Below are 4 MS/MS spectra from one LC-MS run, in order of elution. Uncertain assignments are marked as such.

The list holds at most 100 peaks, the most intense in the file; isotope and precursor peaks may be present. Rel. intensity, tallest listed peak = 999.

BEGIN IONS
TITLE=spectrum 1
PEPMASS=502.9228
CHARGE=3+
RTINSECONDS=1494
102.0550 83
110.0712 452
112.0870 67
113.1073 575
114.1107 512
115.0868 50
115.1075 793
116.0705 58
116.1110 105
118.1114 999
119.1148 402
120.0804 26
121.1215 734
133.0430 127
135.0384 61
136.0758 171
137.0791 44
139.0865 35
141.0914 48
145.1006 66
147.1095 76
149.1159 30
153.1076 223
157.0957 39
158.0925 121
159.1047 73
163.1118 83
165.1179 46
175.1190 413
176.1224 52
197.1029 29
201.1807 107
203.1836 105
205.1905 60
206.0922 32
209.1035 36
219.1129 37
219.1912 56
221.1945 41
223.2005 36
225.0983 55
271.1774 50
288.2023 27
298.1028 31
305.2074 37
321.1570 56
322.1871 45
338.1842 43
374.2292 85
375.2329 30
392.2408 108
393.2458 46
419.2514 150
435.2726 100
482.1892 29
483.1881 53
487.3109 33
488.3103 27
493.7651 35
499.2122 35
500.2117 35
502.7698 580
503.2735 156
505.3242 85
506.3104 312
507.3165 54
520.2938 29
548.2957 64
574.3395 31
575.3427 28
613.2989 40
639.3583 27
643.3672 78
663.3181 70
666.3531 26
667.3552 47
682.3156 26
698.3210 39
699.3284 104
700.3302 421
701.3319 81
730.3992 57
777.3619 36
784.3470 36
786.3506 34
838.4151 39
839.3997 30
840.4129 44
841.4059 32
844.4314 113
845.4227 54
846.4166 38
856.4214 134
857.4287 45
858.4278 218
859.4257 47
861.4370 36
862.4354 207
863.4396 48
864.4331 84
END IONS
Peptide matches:
1. (itraq8)-NEN(deam)NSHAFIR (more likely than not, 80%)
2. (itraq8)-NENN(deam)SHAFIR (less likely, 20%)
The doubt is over which residue is modified.
Neutral mass: 1505.747 Da
What each peak is, assuming the first: 102.0550 (E immonium), 110.0712 (H immonium), 112.0870 (R-NH3 immonium), 113.1073 (tag reporter), 114.1107 (tag reporter), 115.1075 (tag reporter), 116.1110 (tag reporter), 118.1114 (tag reporter), 119.1148 (tag reporter), 121.1215 (tag reporter), 158.0925 (y1-NH3), 175.1190 (y1), 176.1224 (y1 isotope), 271.1774 (y2-NH3), 288.2023 (y2), 322.1871 (y5++), 419.2514 (b1), 435.2726 (y3), 506.3104 (y4), 507.3165 (y4 isotope), 520.2938 (a2), 548.2957 (b2), 643.3672 (y5), 663.3181 (b3), 730.3992 (y6), 777.3619 (b4), 844.4314 (y7)

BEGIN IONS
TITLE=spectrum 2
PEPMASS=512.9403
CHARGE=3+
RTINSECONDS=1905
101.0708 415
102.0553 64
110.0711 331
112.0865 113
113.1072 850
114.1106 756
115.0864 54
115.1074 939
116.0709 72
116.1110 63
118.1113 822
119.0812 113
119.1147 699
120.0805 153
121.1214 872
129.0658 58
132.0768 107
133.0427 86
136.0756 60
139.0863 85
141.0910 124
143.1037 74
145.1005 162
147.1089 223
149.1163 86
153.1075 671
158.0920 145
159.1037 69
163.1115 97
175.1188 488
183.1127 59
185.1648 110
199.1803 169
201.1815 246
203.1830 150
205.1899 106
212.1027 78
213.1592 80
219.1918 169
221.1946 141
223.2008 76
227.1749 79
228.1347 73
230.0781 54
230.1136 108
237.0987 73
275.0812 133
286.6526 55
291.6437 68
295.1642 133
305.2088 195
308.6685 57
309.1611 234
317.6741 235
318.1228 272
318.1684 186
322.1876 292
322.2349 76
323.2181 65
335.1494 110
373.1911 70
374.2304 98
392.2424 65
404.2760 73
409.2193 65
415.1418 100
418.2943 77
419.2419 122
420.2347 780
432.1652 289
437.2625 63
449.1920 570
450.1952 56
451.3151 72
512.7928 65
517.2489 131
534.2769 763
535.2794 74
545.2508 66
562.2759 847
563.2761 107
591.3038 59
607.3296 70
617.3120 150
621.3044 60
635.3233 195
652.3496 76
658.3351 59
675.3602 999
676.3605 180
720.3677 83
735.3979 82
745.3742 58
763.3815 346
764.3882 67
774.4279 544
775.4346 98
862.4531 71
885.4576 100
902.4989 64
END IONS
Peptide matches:
1. (itraq8)-N(deam)NTQVLINC(cam)R (almost certain, 98%)
Backbone bonds with an ion: 9 of 9; Neutral mass: 1535.799 Da
What each peak is: 101.0708 (Q immonium), 112.0865 (R-NH3 immonium), 113.1072 (tag reporter), 114.1106 (tag reporter), 115.1074 (tag reporter), 116.1110 (tag reporter), 118.1113 (tag reporter), 119.1147 (tag reporter), 121.1214 (tag reporter), 133.0427 (C(cam) immonium), 158.0920 (y1-NH3), 175.1188 (y1), 185.1648 (VL-CO internal), 199.1803 (LI-CO internal), 212.1027 (TQ-H2O internal), 213.1592 (VL internal), 227.1749 (LI internal), 228.1347 (QV internal), 230.1136 (TQ internal), 275.0812 (NC(cam) internal), 318.1228 (y2-NH3), 335.1494 (y2), 392.2424 (a1), 420.2347 (b1), 432.1652 (y3-NH3), 449.1920 (y3), 450.1952 (y3 isotope), 517.2489 (b2-NH3), 534.2769 (b2), 535.2794 (b2 isotope), 545.2508 (y4-NH3), 562.2759 (y4), 563.2761 (y4 isotope), 607.3296 (a3), 617.3120 (b3-H2O), 635.3233 (b3), 658.3351 (y5-NH3), 675.3602 (y5), 676.3605 (y5 isotope), 735.3979 (a4), 745.3742 (b4-H2O), 763.3815 (b4), 764.3882 (b4 isotope), 774.4279 (y6), 775.4346 (y6 isotope), 862.4531 (b5), 885.4576 (y7-NH3), 902.4989 (y7)

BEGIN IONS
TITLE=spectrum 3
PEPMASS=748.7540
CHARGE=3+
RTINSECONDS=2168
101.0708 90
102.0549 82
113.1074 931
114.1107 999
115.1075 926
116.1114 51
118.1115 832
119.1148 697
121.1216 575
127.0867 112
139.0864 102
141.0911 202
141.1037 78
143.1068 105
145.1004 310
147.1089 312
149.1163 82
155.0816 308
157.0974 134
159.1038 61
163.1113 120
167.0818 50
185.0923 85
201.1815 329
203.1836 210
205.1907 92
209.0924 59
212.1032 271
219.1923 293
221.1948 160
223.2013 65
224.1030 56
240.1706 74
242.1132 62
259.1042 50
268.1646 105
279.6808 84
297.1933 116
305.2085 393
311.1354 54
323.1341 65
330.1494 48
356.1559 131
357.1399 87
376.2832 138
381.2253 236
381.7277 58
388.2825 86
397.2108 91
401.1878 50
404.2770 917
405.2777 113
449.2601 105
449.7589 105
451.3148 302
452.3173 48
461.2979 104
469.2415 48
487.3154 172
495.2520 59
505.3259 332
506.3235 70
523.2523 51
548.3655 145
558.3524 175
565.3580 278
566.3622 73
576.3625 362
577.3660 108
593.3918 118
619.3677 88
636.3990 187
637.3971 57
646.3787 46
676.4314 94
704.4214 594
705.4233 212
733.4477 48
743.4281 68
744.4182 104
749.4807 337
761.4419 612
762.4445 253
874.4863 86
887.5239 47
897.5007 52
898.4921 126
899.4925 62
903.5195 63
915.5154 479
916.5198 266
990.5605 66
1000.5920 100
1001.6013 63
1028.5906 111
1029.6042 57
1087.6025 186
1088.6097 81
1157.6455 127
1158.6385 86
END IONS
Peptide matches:
1. (itraq8)-VTAQGPGLEPSGN(-nh3)IANK(itraq8) (about even, 60%)
2. none of these (about even, 40%)
Neutral mass: 2243.240 Da
What each peak is: 101.0708 (Q immonium), 102.0549 (E immonium), 113.1074 (tag reporter), 114.1107 (tag reporter), 115.1075 (tag reporter), 116.1114 (tag reporter), 118.1115 (tag reporter), 119.1148 (tag reporter), 121.1216 (tag reporter), 127.0867 (GP-CO internal), 155.0816 (GP internal), 157.0974 (PS-CO internal), 167.0818 (PS-H2O internal), 185.0923 (PS internal), 212.1032 (GPG internal), 224.1030 (PSG-H2O internal), 242.1132 (PSG internal), 268.1646 (PGL internal), 305.2085 (whole tag), 376.2832 (a1), 404.2770 (b1), 405.2777 (b1 isotope), 451.3148 (y1), 452.3173 (y1 isotope), 487.3154 (b2-H2O), 505.3259 (b2), 523.2523 (PSGN(-nh3)IA internal), 548.3655 (a3), 558.3524 (b3-H2O), 565.3580 (y2), 566.3622 (y2 isotope), 576.3625 (b3), 577.3660 (b3 isotope), 619.3677 (y3-NH3), 636.3990 (y3), 637.3971 (y3 isotope), 704.4214 (b4), 705.4233 (b4 isotope), 733.4477 (a5), 743.4281 (b5-H2O), 744.4182 (b5-NH3), 761.4419 (b5), 762.4445 (b5 isotope), 887.5239 (a7), 897.5007 (b7-H2O), 898.4921 (b7-NH3), 899.4925 (b7-NH3 isotope), 903.5195 (y6), 915.5154 (b7), 916.5198 (b7 isotope), 990.5605 (y7), 1028.5906 (b8), 1087.6025 (y8), 1088.6097 (y8 isotope), 1157.6455 (b9)

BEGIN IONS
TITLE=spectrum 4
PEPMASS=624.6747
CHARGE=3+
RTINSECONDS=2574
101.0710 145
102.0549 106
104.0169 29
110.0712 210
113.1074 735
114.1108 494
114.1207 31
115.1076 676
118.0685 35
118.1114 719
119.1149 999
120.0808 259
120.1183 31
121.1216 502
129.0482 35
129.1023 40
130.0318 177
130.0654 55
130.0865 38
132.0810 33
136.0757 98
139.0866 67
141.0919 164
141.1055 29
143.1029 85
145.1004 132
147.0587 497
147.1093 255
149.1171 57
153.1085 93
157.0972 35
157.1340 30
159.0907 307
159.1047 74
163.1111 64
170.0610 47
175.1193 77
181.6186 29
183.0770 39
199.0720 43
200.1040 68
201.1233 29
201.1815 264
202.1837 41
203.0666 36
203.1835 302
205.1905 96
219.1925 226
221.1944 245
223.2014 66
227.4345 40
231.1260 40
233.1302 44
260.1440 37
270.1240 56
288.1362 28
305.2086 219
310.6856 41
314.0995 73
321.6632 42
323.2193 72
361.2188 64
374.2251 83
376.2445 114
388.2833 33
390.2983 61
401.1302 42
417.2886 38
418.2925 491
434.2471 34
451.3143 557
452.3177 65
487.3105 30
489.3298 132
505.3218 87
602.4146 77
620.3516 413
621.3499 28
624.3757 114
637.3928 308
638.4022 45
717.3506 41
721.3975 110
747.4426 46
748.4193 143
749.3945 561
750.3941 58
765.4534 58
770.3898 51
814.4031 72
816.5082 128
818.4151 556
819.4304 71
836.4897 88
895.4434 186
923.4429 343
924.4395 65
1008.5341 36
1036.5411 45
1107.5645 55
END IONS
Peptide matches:
1. (itraq8)-ISDEC(pam)IAQWK(itraq8) (highly likely, 90%)
Backbone bonds with an ion: 9 of 9; Neutral mass: 1871.002 Da
What each peak is: 101.0710 (Q immonium), 102.0549 (E immonium), 113.1074 (tag reporter), 114.1108 (tag reporter), 114.1207 (tag reporter), 115.1076 (tag reporter), 118.1114 (tag reporter), 119.1149 (tag reporter), 120.1183 (tag reporter), 121.1216 (tag reporter), 159.0907 (W immonium), 305.2086 (whole tag), 310.6856 (y2-NH3++), 390.2983 (a1), 418.2925 (b1), 451.3143 (y1), 452.3177 (y1 isotope), 487.3105 (b2-H2O), 505.3218 (b2), 620.3516 (b3), 621.3499 (b3 isotope), 637.3928 (y2), 638.4022 (y2 isotope), 721.3975 (a4), 747.4426 (y3-H2O), 748.4193 (y3-NH3), 749.3945 (b4), 750.3941 (b4 isotope), 765.4534 (y3), 836.4897 (y4), 895.4434 (a5), 923.4429 (b5), 924.4395 (b5 isotope), 1008.5341 (a6), 1036.5411 (b6), 1107.5645 (b7)

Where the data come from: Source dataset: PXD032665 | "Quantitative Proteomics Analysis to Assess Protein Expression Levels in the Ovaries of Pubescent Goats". The sample was prepared from Capra hircus. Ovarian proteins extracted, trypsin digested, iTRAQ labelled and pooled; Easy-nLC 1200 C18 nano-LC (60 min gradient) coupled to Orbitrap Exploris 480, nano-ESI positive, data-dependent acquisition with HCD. Experimental condition: strain: Anhui white goat; material: ovary; itraq mix: prepubertal and pubertal ovaries. Peptides were produced with trypsin as the protease.